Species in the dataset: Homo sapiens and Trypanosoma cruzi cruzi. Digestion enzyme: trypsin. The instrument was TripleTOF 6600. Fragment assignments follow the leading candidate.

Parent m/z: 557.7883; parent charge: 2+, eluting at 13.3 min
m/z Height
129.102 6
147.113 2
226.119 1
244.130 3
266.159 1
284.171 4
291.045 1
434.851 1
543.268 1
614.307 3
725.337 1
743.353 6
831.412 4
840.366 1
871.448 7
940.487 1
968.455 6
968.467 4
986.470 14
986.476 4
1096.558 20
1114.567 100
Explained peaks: 129.102 y1-H2O, 147.113 y1, 226.119 b2-H2O, 244.130 b2, 266.159 y2-H2O, 284.171 y2, 543.268 y4, 614.307 y5, 725.337 y6-H2O, 743.353 y6, 831.412 b7, 871.448 y7, 968.467 b8, 986.470 y8, 1114.567 precursor
Candidate: KDKEAC[Carbamidomethyl]VHK
Confidence: 99%
Chemical formula: C46H79N15O15S
Error: +1.8 ppm
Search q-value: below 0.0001
Protein match: Serotransferrin (TF, P02787)
Residues: 610-618
Organism: Homo sapiens
Measured neutral mass: 1113.562 Da
Order not fixed by the main ion series: C6-V7